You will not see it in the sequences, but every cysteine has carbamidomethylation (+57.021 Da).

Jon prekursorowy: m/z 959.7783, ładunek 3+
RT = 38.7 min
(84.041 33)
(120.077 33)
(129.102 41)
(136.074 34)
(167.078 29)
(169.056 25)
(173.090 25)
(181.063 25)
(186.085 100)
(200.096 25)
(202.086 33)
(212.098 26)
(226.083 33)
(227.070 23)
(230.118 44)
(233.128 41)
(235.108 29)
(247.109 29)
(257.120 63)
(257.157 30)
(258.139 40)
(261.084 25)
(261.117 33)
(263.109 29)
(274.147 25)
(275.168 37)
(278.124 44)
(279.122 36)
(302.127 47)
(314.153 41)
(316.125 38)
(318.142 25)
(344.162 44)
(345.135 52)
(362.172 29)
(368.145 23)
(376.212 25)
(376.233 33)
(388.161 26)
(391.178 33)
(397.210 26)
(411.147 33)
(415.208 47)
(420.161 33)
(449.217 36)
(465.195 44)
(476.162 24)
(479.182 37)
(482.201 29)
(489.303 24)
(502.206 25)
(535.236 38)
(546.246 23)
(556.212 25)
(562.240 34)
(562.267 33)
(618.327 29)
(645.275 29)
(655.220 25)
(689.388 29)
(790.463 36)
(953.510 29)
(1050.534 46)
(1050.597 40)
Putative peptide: ANAQNYTTQDFEENNSPYTAEITQK - 90%
Monoisotopic mass: 2876.2737 Da
Matched intensity: 47%
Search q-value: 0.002
Precursor neutral mass: 2876.313 Da
Residues whose order the peaks leave open: A1-N2, Q4-S16, Y18-T19, Q24-K25
Fragment matches:
(84.041 33) immonium E-H2O
(120.077 33) immonium F
(129.102 41) y1-H2O
(136.074 34) immonium Y
(167.078 29) unknown
(169.056 25) b2-NH3
(173.090 25) unknown
(181.063 25) unknown
(186.085 100) b2
(200.096 25) unknown
(202.086 33) unknown
(212.098 26) unknown
(226.083 33) unknown
(227.070 23) unknown
(230.118 44) unknown
(233.128 41) unknown
(235.108 29) unknown
(247.109 29) unknown
(257.120 63) b3
(257.157 30) y2-H2O
(258.139 40) y2-NH3
(261.084 25) unknown
(261.117 33) unknown
(263.109 29) unknown
(274.147 25) unknown
(275.168 37) y2
(278.124 44) unknown
(279.122 36) unknown
(302.127 47) int TAE
(314.153 41) unknown
(316.125 38) int NNS
(318.142 25) unknown
(344.162 44) int PYT-H2O
(345.135 52) int TQD
(362.172 29) int PYT
(368.145 23) b4-NH3
(376.212 25) y3
(376.233 33) unknown
(388.161 26) unknown
(391.178 33) unknown
(397.210 26) unknown
(411.147 33) unknown
(415.208 47) int TAEI
(420.161 33) unknown
(449.217 36) unknown
(465.195 44) int YTAE
(476.162 24) unknown
(479.182 37) unknown
(482.201 29) b5-NH3
(489.303 24) y4
(502.206 25) unknown
(535.236 38) unknown
(546.246 23) unknown
(556.212 25) unknown
(562.240 34) int PYTAE
(562.267 33) unknown
(618.327 29) y5
(645.275 29) b6-NH3
(655.220 25) unknown
(689.388 29) y6
(790.463 36) unknown
(953.510 29) y8
(1050.534 46) y9
(1050.597 40) unknown

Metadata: Sample details: organism: Helicobacter pylori. Digestion of the proteins employed trypsin.